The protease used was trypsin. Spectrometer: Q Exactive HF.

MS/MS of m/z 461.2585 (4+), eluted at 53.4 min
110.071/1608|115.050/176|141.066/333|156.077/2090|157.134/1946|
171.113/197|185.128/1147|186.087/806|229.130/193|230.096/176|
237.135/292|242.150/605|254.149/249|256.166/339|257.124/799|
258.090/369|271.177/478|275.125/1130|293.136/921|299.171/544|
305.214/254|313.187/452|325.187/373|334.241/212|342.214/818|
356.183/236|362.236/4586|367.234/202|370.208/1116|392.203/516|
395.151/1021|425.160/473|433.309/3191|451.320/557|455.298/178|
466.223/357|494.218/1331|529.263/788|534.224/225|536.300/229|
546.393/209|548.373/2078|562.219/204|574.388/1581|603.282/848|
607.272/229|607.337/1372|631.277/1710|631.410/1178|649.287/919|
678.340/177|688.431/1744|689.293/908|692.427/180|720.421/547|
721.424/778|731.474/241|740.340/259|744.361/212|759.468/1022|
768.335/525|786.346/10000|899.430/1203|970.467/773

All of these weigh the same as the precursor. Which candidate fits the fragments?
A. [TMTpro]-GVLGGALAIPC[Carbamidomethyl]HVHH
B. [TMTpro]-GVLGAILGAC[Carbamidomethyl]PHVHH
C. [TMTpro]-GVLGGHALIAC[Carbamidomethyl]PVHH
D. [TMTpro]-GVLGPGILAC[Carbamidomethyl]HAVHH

Choose A, [TMTpro]-GVLGGALAIPC[Carbamidomethyl]HVHH.

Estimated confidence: high
Peak labels: y1 (156.08), y2 (293.14), y3 (392.20), y4 (529.26), y5 (689.29), y6 (786.35), y7 (899.43), y8 (970.47), b1 (362.24), b3 (574.39), b4 (631.41), b5 (688.43), b6 (759.47), y2-H2O (275.13), a1 (334.24), a2 (433.31), a3 (546.39), a6 (731.47), internal-GG (115.05), internal-AL-CO (157.13), internal-LG (171.11), internal-AL (185.13), internal-GGA (186.09), internal-PC[Carbamidomethyl]-CO (230.10), internal-HV (237.14), internal-GAL (242.15), internal-ALA (256.17), internal-PC[Carbamidomethyl] (258.09), internal-LGGA (299.17), internal-GALA (313.19), internal-PC[Carbamidomethyl]H (395.15), internal-PC[Carbamidomethyl]HV (494.22), internal-C[Carbamidomethyl]HVH (534.22), internal-PC[Carbamidomethyl]HVH (631.28), immonium H (110.07), tag ion (305.21)